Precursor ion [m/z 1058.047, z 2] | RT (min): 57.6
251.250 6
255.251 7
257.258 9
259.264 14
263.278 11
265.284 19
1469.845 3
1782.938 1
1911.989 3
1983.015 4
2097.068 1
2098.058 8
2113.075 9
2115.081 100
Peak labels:
ion	m/z
b12	1782.938
b13 +E	1911.989
b14 +A	1983.015
prec	2115.081
Peptide candidates:
1) (tmtpro)-GGSTSVK(tmtpro)EDANQEAN	0.60
2) another sequence or form	0.40
Precursor neutral mass: 2114.079 Da

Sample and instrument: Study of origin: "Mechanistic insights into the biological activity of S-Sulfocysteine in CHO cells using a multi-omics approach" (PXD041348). The specimen is from Cricetulus griseus. Sample conditions: run type: fraction series; strain: CHO-K1 GS; material: cells; extract: tryptic peptides, high pH reversed-phase fraction; fraction: fraction 1. Proteolysis was carried out with trypsin. The spectra were recorded on timsTOF Pro.